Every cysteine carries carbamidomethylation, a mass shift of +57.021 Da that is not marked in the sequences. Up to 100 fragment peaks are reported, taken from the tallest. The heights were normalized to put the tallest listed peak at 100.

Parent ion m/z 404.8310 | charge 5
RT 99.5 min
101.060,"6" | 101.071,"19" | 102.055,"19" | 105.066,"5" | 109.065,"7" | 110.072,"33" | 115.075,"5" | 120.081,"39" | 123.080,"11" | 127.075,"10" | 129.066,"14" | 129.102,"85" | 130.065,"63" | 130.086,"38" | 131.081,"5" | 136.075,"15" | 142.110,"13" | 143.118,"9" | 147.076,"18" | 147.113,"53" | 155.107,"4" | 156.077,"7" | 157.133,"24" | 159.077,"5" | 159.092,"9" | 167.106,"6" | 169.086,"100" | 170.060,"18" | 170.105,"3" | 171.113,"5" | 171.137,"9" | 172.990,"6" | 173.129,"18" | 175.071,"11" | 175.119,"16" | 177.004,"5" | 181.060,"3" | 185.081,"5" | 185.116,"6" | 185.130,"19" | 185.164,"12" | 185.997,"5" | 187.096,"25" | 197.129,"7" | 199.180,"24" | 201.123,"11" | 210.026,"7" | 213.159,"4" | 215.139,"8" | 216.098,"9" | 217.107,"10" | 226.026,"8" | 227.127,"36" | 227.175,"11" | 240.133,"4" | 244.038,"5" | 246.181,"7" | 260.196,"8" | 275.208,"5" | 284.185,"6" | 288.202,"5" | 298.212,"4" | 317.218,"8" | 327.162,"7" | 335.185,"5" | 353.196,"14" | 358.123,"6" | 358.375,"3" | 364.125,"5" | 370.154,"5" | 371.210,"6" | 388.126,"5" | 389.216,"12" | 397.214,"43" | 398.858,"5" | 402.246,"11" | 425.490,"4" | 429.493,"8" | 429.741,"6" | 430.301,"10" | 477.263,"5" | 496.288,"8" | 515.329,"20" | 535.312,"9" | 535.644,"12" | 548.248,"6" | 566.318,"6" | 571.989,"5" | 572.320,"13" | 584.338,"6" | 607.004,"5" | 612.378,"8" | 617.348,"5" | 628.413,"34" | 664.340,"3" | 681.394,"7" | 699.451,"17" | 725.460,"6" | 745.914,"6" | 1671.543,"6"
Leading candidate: LSSQIEKLEHEISHLKK at M+1 (confidence 0.90)
Chemical formula: C89H151N25O28; Calculated monoisotopic mass: 2018.1160 Da; Share of listed intensity explained: 27%; Cleavages seen: 11 of 16; Observed mass: 2019.119 Da (M+1 peak); Order taken from the database: L1-S2, S3-Q4, L8-E9, S13-L15
Ions assigned: 129.102: y1-H2O; 147.113: y1; 130.086: y1-NH3; 110.072: immonium H; 102.055: immonium E; 101.071: immonium Q; 173.129: a2; 389.216: b10^3; 535.644: y13^3 M+1; 201.123: b2; 535.312: y13^3; 612.378: y5; 496.288: y8^2; 681.394: y11^2; 745.914: y12^2; 725.460: y6; 275.208: y2; 607.004: y15^3; 617.348: y10^2

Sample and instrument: The biological material was derived from Homo sapiens. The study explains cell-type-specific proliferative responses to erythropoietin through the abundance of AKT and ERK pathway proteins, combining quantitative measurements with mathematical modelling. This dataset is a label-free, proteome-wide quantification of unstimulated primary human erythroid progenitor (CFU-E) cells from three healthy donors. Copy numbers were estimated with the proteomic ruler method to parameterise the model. The sample: strain: primary erythroid progenitor (CFU-E) cells; material: whole cell lysate; clinical group: healthy donor; treatment: unstimulated, growth factor deprived; method: label-free LC-MS/MS, Q Exactive. Proteins were proteolysed with trypsin. Fragmentation by HCD.